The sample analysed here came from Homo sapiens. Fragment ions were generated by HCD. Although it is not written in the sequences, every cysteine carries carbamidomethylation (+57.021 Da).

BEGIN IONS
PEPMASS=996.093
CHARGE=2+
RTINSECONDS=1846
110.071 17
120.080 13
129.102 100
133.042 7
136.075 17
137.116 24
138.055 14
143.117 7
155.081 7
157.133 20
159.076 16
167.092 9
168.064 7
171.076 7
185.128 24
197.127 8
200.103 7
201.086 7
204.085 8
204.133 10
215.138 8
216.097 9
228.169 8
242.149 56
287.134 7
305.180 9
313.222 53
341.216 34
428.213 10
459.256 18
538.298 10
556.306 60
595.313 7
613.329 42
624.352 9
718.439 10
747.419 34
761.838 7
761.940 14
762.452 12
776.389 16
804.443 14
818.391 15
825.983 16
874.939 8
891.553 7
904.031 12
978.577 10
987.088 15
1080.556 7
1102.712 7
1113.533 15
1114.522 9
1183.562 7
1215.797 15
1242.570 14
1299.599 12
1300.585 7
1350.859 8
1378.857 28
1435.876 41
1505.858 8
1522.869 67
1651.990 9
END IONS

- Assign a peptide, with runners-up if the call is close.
  1) AIGVKPPRGILLYGPPGTGK (firm, 99%)

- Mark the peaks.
  129.102	y1-H2O
136.075	imm(Y)
155.081	int GP
157.133	a2
159.076	int GT
185.128	b2
204.133	y2
216.097	int GTG
228.169	int VK
242.149	b3
305.180	y3
313.222	a4
341.216	b4
459.256	y5
538.298	y6-H2O
556.306	y6
595.313	y7-H2O
613.329	y7
718.439	b14²⁺
761.940	y15²⁺
776.389	y8
825.983	y16²⁺
904.031	y18²⁺
987.088	prec-H2O²⁺
1102.712	b11
1215.797	b12
1350.859	a13
1378.857	b13
1435.876	b14
1505.858	y15-NH3
1522.869	y15

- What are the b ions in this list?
  b2, b3, b4, b11, b12, b13 and b14.